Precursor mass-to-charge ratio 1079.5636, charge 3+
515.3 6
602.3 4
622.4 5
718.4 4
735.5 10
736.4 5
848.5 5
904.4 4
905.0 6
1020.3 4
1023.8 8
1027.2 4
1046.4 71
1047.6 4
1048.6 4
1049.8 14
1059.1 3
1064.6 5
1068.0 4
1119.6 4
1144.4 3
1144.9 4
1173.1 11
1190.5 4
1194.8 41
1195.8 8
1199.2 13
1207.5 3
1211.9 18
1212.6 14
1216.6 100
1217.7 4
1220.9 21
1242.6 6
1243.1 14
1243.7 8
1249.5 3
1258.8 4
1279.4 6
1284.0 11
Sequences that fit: {"[TMTpro]-AQNSTELAAEEYTLM[Oxidation]SIDTIINGK[TMTpro]": "high"}
Molecular formula: C127[13C]14H232N30[15N]4O49S
Calculated mass: 3235.6779 Da
Error: -2.8 ppm
Intensity explained: 40%
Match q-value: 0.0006
Protein: Glutamate--cysteine ligase catalytic subunit (GCLC, P48506)
Residues whose order the peaks leave open: A1-T5, E6-A8, E10-I17, D18-T19, N22-K24
Fragment ions: 622.4 y3, 735.5 y4, 848.5 y5, 1064.6 y7, 1216.6 y19²⁺, 1119.6 b8, 1190.5 b9, 1194.8 b19²⁺, 718.4 y4-NH3, 1242.6 b20-H2O²⁺, 736.4 y4+i

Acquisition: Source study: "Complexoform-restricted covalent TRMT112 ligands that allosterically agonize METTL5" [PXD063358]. Sample origin: Homo sapiens. Chemical proteomic (activity-based protein profiling) study of bicyclopyrrolidine acrylamide stereoprobes to find proteins they engage stereoselectively in human cancer cells, leading to a TRMT112 ligand that acts only in the METTL5 complex. These runs are fractions of one TMT multiplex from protein-directed ABPP in Ramos cells pretreated with non-alkyne competitors or DMSO and then with stereomatched alkyne probes. Sample conditions: strain: Ramos; material: cells; extract: streptavidin enrichment of probe-labelled proteins (protein-directed ABPP); method: TMT multiplex, MS3, Orbitrap; multiplexed conditions: DMSO or competitors FWG-1A, FWG-1B, FWG-2A, FWG-2B (50 µM, 3 h) followed by alkyne probes FWG-3A, FWG-3B, FWG-4A, FWG-4B (10 µM, 1 h); fraction: 07. Digestion of the proteins employed trypsin. The experiment used CID for fragmentation. Fragment tolerance: 0.5 m/z.